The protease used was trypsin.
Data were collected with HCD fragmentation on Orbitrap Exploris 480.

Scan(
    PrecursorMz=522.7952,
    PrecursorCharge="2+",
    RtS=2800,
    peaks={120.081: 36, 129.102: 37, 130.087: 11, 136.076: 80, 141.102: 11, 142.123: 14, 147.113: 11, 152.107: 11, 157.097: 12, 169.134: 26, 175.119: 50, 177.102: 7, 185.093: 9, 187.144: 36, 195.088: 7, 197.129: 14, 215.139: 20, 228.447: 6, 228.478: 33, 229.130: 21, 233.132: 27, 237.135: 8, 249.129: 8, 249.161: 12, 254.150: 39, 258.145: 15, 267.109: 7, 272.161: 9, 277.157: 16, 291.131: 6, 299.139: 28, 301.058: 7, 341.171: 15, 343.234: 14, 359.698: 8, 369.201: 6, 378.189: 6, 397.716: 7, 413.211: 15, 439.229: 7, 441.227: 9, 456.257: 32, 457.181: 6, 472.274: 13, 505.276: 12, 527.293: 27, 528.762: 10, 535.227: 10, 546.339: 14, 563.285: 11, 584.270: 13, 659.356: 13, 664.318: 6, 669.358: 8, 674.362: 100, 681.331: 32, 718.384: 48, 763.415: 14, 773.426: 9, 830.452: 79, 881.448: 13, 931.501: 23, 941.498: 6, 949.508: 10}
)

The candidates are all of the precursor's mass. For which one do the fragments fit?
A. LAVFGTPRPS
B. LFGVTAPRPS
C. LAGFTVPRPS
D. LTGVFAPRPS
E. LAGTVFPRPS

D, that is, LTGVFAPRPS. Series b and y, matched ions: 2 for A, 3 for B, 2 for C, 8 for D and 2 for E.

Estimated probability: 99%
Fragment annotation:
| m/z | ion |
|---|---|
| 120.081 | imm. F |
| 185.093 | y(2)-H2O |
| 187.144 | a(2) |
| 197.129 | b(2)-H2O |
| 215.139 | b(2) |
| 254.150 | b(3)-H2O |
| 258.145 | TGV internal |
| 272.161 | b(3) |
| 439.229 | y(4)-NH3 |
| 456.257 | y(4) |
| 527.293 | y(5) |
| 674.362 | y(6) |
| 773.426 | y(7) |
| 830.452 | y(8) |
| 931.501 | y(9) |